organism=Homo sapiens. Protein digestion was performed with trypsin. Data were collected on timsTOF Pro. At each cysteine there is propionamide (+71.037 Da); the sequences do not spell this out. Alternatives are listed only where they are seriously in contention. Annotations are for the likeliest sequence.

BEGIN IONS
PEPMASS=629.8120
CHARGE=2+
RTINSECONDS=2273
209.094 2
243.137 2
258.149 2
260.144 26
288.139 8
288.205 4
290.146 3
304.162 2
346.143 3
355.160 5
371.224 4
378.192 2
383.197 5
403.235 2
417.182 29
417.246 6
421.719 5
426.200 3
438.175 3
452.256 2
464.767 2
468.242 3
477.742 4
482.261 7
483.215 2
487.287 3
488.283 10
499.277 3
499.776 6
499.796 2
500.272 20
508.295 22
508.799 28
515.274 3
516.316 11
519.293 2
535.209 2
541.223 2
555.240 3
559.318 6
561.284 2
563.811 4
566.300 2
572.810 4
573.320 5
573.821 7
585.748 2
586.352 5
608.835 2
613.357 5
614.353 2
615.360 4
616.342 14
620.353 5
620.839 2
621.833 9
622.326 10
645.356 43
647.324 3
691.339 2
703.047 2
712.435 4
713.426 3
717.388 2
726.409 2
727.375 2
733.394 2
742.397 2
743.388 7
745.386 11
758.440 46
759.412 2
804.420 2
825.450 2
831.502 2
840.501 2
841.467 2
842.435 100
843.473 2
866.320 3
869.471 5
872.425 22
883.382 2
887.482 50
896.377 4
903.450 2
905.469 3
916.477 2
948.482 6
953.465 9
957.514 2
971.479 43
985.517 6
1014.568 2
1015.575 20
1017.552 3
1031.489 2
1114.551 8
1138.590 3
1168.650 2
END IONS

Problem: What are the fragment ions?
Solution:
m/z 288.205: y2
m/z 417.246: y3
m/z 488.283: y4
m/z 559.318: y5
m/z 616.342: y6
m/z 745.386: y7
m/z 842.435: y8
m/z 421.719: y8++
m/z 971.479: y9
m/z 288.139: b2
m/z 417.182: b3
m/z 727.375: y7-H2O
m/z 953.465: y9-H2O
m/z 260.144: a2
m/z 355.160: internal PEGA
m/z 426.200: internal PEGAA
m/z 555.240: internal PEGAAE

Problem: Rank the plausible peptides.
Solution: CLEPEGAAELR (firm, 99%)
Apparently also in the isolation window: LEKEIEVLER/2 at m/z 629.36, with y2 304.162, b4 500.272, y4 516.316, b5 613.357, y5 645.356, b6 742.397, y6 758.440, b7 841.467, y7 887.482, y8 1015.575